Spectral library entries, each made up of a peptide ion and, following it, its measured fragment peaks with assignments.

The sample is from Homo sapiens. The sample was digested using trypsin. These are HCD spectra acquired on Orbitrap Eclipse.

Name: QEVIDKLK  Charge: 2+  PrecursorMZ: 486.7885
<peaks>
844.509; I=15 <y7>
808.457; I=12 <b7-H2O>
773.410; I=14
744.475; I=17
743.462; I=57
715.469; I=94 <y6>
709.385; I=38
672.428; I=49
616.400; I=50 <y5>
597.289; I=14
596.301; I=55
569.374; I=15
559.343; I=100
503.319; I=18 <y4>
477.783; I=72 <prec-H2O^2+>
470.294; I=19 <int IDKL>
468.778; I=12
397.210; I=11
388.291; I=14 <y3>
359.264; I=22
314.170; I=35
258.123; I=64
246.181; I=29
244.129; I=10
238.118; I=13
230.131; I=33
212.102; I=14
202.119; I=11
187.086; I=38
185.128; I=11
185.092; I=18
184.107; I=18
173.128; I=16
157.133; I=15
147.112; I=50 <y1>
140.070; I=20
132.080; I=20
130.086; I=27 <y1-NH3>
129.102; I=48 <y1-H2O>
120.081; I=12
</peaks>
Probability correct: 0.99